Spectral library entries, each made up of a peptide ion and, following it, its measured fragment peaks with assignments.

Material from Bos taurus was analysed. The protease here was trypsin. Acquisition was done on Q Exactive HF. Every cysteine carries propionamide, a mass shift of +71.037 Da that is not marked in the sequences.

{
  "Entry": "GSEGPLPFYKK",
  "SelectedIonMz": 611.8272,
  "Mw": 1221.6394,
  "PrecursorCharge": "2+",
  "mz": [86.097, 99.055, 102.055, 114.825, 115.087, 117.066, 120.081, 127.051, 127.087, 129.103, 130.086, 136.076, 145.061, 147.113, 155.081, 157.135, 173.128, 175.119, 185.129, 187.071, 203.082, 212.958, 212.981, 245.129, 256.094, 266.114, 275.209, 292.165, 303.578, 308.783, 313.117, 325.222, 331.126, 341.699, 361.199, 404.177, 420.704, 438.274, 452.702, 475.279, 530.798, 531.296, 536.284, 539.803, 544.207, 594.314, 682.393, 715.466, 743.347, 807.348, 840.405, 892.526, 893.546, 904.406, 949.557, 1185.405],
  "rel": [729, 126, 452, 88, 84, 131, 170, 259, 368, 497, 174, 329, 420, 425, 920, 145, 119, 214, 113, 199, 82, 206, 171, 153, 300, 189, 191, 176, 169, 84, 156, 89, 96, 98, 484, 124, 228, 173, 815, 288, 194, 197, 147, 132, 155, 105, 999, 109, 111, 148, 194, 516, 150, 304, 554, 105],
  "ion": ["imm(L/I)", "", "imm(E)", "", "", "a2", "imm(F)", "b2-18", "internal GP-28", "y1-18", "y1-17", "imm(Y)", "b2", "y1", "internal GP", "", "", "", "", "internal EG", "", "", "", "internal PF", "b3-18", "", "y2", "internal YK", "", "", "b4-18", "", "b4", "y5^2+", "", "", "", "y3", "", "y8^2+", "y9-18^2+", "y9-17^2+", "internal PFYK", "y9^2+", "", "", "y5", "", "", "", "", "y7", "", "", "y8", ""]
}
Confidence: almost certain